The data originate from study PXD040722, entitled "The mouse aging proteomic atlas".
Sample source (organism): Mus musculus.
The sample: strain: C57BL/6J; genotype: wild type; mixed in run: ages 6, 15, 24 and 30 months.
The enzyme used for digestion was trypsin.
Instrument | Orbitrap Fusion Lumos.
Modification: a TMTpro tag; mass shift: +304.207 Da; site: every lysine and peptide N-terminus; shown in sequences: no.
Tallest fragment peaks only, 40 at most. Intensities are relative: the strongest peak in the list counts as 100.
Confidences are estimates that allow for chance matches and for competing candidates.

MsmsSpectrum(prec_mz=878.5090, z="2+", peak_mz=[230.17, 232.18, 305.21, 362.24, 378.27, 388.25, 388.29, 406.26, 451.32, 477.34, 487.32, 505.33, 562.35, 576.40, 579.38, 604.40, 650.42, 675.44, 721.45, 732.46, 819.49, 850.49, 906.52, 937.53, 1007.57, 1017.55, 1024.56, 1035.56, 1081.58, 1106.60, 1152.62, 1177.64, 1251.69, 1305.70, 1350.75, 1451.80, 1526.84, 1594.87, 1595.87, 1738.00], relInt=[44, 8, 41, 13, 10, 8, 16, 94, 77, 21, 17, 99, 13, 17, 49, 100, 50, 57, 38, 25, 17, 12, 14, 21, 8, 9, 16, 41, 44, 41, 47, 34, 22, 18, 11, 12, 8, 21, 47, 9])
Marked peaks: {"451.32": "y1 +K", "579.38": "y2 +Q", "650.42": "y3 +A", "721.45": "y4 +A", "850.49": "y5 +E", "937.53": "y6 +S", "1024.56": "y7 +S", "1081.58": "y8 +G", "1152.62": "y9 +A", "1251.69": "y10 +V", "1350.75": "y11 +V", "406.26": "b1 +T", "505.33": "b2 +V", "604.40": "b3 +V", "675.44": "b4 +A", "732.46": "b5 +G", "819.49": "b6 +S", "906.52": "b7 +S", "1035.56": "b8 +E", "1106.60": "b9 +A", "1177.64": "b10 +A", "1305.70": "b11 +Q", "562.35": "y2-NH3", "487.32": "b2-H2O", "1017.55": "b8-H2O", "378.27": "a1", "477.34": "a2", "576.40": "a3", "1007.57": "a8", "305.21": "intact tag"}
Shortlist:
#1 TVVAGSSEAAQK: 99%
Theoretical neutral mass: 1755.0024 Da | Share of listed intensity explained: 85% | Cleavages seen: 11 of 11 | Source protein: Putative hydrolase DDAH2 (Ddah2, Q99LD8) | Taxon: Mus musculus | Order taken from the database: none